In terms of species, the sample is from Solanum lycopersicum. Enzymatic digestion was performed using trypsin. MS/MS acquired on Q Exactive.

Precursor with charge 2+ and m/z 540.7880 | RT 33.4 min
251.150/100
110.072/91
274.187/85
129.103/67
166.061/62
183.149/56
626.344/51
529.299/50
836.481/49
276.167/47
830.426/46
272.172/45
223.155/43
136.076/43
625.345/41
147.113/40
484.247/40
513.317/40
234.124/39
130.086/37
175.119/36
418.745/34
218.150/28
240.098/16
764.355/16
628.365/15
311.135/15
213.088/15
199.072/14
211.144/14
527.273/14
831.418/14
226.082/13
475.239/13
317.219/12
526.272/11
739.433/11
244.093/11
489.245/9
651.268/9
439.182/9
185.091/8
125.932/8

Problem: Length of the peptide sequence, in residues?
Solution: 10 residues long.

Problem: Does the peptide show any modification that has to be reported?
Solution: No modification to report.

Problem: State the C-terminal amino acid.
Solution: K (lysine).

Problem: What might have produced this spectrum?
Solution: LHSDVPDVAK (secure)

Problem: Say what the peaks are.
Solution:
imm H	110.072
y1-H2O	129.103
y1-NH3	130.086
y1	147.113
y2	218.150
a2	223.155
b2	251.150
y3	317.219
y9-H2O 2+	475.239
y9 2+	484.247
y5	529.299
y6	628.365
b7	764.355
y8	830.426